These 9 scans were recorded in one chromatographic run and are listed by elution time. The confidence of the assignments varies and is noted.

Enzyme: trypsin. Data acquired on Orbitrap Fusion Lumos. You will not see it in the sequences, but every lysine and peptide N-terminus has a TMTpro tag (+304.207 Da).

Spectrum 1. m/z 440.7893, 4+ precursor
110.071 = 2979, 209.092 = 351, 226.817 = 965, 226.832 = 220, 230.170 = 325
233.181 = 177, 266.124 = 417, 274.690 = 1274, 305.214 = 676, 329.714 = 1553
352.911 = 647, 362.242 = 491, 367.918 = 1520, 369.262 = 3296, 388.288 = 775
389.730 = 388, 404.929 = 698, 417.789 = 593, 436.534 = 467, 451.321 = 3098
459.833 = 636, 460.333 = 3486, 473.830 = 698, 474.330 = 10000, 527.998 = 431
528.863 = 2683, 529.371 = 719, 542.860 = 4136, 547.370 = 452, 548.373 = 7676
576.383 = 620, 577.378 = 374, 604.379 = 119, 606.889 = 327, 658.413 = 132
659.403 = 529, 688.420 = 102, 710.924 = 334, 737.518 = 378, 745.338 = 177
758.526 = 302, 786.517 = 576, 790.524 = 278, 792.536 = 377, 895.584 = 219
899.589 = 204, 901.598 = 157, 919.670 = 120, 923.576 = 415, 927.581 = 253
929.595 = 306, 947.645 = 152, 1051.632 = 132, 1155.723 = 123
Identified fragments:
474.330  b3(2+)
548.373  y2
542.860  b4(2+)
369.262  b1(2+)
451.321  y1
110.071  imm(H)
274.690  y2(2+)
404.929  b5(3+)
305.214  tag ion
417.789  b2(2+)
659.403  y3-NH3
362.242  b4(3+)
436.534  precursor-NH3(4+)
266.124  internal-HQ
737.518  b1
606.889  b5(2+)
Match: KPLHQPK
Confidence in the match: 99%
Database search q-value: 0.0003

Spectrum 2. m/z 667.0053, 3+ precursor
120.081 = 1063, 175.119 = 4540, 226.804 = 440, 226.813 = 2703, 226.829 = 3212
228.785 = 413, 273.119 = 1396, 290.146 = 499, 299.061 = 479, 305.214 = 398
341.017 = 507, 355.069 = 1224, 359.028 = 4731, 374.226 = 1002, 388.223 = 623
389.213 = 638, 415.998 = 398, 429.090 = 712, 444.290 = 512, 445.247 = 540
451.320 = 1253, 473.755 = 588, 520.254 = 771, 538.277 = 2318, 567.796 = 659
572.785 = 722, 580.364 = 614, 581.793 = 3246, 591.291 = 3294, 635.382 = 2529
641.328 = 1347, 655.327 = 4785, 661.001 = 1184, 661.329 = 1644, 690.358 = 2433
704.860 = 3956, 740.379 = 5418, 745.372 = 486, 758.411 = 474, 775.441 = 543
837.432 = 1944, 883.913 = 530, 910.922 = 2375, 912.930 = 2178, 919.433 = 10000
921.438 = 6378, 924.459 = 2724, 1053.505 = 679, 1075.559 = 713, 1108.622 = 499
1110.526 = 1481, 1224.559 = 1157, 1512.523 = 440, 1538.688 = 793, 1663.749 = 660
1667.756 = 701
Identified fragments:
740.379  b11(2+)
655.327  b9(2+)
175.119  y1
704.860  b10(2+)
591.291  y5
581.793  b8(2+)
924.459  y8
690.358  y6
538.277  b7(2+)
837.432  y7
661.329  precursor-NH3(3+)
1110.526  y10
273.119  y2-NH3
661.001  precursor-H2O(3+)
1224.559  y11
120.081  imm(F)
1538.688  y14
520.254  y4
572.785  b8-H2O(2+)
1053.505  y9
389.213  y3
388.223  b4(2+)
473.755  b6(2+)
775.441  b4
445.247  b5(2+)
290.146  y2
758.411  b4-NH3
305.214  tag ion
Match: RANENGESFVAMVDR
Confidence in the match: 99%
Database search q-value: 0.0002

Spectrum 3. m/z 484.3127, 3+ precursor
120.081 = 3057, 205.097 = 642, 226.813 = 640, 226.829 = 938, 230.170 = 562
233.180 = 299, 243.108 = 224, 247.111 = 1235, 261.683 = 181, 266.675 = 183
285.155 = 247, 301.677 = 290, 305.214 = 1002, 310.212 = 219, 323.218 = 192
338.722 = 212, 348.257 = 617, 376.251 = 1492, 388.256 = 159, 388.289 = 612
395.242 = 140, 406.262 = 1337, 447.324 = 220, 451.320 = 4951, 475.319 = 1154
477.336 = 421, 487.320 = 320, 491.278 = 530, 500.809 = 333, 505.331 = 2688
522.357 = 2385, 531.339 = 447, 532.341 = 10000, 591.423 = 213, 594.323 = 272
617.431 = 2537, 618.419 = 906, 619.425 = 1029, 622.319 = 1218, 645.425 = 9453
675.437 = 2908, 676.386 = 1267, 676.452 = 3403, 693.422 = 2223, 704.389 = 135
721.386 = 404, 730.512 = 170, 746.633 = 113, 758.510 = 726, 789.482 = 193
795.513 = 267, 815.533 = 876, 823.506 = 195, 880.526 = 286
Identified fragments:
532.341  b3
645.425  b4
451.320  y1
505.331  y2-NH3
617.431  a4
522.357  y2
693.422  y4
376.251  b1
475.319  b2
305.214  tag ion
815.533  b6
758.510  b5
348.257  a1
285.155  internal-LGN
243.108  internal-GNA
447.324  a2
789.482  y5-NH3
261.683  y2(2+)
730.512  a5
395.242  y5-NH3(2+)
Match: AVGLLGNAK
Confidence in the match: 99%
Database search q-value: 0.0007

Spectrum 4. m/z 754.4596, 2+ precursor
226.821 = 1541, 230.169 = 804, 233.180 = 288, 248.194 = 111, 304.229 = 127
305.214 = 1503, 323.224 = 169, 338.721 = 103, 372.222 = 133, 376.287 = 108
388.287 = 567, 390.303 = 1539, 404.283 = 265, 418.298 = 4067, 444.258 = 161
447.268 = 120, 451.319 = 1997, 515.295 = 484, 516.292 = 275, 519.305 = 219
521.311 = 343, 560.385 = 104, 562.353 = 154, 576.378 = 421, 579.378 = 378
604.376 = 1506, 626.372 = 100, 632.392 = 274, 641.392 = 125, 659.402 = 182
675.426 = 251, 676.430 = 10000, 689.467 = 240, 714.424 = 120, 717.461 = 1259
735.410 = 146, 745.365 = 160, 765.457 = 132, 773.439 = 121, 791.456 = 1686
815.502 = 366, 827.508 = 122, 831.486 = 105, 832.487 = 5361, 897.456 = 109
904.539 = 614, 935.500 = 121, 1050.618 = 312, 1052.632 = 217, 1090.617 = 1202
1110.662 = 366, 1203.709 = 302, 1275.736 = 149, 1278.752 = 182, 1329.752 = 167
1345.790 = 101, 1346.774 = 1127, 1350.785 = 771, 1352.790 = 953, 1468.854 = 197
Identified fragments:
676.430  y3
832.487  b4
418.298  b1
451.319  y1
791.456  y4
390.303  a1
604.376  b2
305.214  tag ion
717.461  b3
1090.617  y6
904.539  y5
576.378  a2
579.378  y2
689.467  a3
659.402  y3-NH3
444.258  y5-NH3(2+)
562.353  y2-NH3
773.439  y4-H2O
Match: IWLDPQK
Confidence in the match: 99%
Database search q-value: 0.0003

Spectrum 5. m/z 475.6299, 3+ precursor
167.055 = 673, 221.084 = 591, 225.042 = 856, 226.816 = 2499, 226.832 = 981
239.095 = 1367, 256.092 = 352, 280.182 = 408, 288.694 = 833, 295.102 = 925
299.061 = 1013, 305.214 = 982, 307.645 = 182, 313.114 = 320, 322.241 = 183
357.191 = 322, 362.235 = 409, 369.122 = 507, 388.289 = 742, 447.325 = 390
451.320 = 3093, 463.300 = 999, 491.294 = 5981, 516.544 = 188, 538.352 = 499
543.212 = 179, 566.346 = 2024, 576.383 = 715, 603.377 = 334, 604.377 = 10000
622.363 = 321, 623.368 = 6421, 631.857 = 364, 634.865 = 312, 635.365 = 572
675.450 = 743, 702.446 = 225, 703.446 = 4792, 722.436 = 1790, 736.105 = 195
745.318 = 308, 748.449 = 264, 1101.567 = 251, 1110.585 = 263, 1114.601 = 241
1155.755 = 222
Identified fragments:
604.377  b2
623.368  y3
491.294  b1
703.446  b3
451.320  y1
566.346  y2
722.436  y4
463.300  a1
305.214  tag ion
675.450  a3
576.383  a2
Match: WLVVGDK
Confidence in the match: 98%
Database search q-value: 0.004

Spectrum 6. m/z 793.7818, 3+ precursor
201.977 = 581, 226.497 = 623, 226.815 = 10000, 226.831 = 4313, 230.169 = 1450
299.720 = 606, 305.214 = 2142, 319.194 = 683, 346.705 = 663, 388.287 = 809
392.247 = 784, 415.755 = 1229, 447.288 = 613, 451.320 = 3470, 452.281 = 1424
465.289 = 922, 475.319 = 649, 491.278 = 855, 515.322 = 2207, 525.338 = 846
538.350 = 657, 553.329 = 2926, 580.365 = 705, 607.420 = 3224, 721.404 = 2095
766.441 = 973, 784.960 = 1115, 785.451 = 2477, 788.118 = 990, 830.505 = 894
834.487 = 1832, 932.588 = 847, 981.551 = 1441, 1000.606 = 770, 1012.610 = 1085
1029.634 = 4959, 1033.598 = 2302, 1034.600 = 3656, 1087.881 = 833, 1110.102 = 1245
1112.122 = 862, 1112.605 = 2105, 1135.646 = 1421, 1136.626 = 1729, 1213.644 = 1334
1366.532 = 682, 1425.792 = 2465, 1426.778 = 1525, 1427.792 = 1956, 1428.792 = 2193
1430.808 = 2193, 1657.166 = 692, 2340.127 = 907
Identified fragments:
1029.634  y6
607.420  y2
515.322  y6(2+)
305.214  tag ion
1112.605  b7
721.404  b4
834.487  b5
981.551  b6
1213.644  b8
1012.610  y6-NH3
932.588  y5
392.247  b1
Match: SLSELFMTHPPLDKR
Confidence in the match: 99%
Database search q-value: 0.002

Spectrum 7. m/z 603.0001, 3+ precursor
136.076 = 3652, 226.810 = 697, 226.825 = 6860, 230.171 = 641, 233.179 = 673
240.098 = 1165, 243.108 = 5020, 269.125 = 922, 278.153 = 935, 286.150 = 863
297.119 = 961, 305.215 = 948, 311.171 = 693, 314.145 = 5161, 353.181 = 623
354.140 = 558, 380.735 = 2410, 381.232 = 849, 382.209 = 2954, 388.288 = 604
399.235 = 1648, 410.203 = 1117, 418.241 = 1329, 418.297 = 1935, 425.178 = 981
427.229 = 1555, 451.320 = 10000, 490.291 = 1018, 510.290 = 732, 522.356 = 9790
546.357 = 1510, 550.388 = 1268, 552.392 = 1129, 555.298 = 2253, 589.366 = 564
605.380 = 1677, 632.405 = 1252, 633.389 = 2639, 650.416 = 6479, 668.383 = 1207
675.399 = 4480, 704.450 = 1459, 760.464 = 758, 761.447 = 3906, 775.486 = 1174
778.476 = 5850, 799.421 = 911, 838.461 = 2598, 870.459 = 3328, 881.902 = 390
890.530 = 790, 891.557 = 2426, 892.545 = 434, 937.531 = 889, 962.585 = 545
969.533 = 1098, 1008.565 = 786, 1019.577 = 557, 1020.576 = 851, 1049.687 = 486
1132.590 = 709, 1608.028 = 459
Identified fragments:
675.399  b3
136.076  imm(Y)
870.459  y8
838.461  b4
555.298  y5
418.297  b1
546.357  b2
418.241  y4
668.383  y6
969.533  y9
305.215  tag ion
278.153  y5(2+)
799.421  y7
937.531  b5
1008.565  b6
1132.590  y10
Match: LQEYVAMLHTAAR
Confidence in the match: 99%
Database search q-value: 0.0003

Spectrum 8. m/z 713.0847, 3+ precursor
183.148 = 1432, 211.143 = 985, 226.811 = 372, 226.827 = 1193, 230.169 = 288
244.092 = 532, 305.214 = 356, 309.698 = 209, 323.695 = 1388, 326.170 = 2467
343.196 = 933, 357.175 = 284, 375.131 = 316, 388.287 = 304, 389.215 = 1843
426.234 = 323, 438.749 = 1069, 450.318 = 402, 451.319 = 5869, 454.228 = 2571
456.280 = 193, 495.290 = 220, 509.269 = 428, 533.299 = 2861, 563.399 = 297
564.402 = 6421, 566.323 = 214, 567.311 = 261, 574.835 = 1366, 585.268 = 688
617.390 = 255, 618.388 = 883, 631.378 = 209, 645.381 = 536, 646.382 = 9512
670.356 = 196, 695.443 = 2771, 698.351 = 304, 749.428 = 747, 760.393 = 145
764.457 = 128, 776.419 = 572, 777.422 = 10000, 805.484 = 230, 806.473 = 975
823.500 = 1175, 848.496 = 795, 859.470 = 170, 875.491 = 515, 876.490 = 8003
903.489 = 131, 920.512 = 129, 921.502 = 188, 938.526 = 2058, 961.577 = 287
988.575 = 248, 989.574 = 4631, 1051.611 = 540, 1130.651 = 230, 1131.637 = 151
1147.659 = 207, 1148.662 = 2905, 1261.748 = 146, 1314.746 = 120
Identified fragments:
777.422  b5
646.382  b4
876.490  b6
564.402  y2
451.319  y1
989.574  b7
1148.662  y7
533.299  b3
695.443  y3
454.228  internal-PLDQ
326.170  internal-PLD
938.526  y5
183.148  internal-LP-CO
574.835  y7(2+)
823.500  y4
211.143  internal-LP
806.473  y4-NH3
618.388  a4
848.496  a6
749.428  a5
585.268  internal-PLDQM
1051.611  y6
244.092  internal-DQ
305.214  tag ion
375.131  internal-DQM
698.351  internal-PLDQML
961.577  a7
357.175  internal-LDQ
1130.651  y7-H2O
566.323  y7-NH3(2+)
631.378  y8(2+)
921.502  y5-NH3
859.470  b6-NH3
1131.637  y7-NH3
1261.748  y8
760.393  b5-NH3
920.512  y5-H2O
1314.746  b10
Match: GGNLMVLPLDQMLK
Confidence in the match: 99%
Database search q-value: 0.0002

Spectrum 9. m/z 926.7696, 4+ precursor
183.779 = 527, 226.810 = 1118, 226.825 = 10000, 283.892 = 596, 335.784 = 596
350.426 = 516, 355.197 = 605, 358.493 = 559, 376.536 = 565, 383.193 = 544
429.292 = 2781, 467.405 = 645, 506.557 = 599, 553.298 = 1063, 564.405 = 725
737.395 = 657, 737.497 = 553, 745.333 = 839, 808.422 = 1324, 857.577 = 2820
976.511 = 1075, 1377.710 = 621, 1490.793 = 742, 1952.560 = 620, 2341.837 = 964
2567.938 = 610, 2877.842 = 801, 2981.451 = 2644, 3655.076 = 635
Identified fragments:
857.577  y5
429.292  y5(2+)
808.422  b5
976.511  b7
553.298  b2
564.405  y2
355.197  internal-GLPS
383.193  internal-PDGL
Match: TM(ox)PSAPAPDGLPSETQIAQSLAHLLPPVLK
Confidence in the match: 60%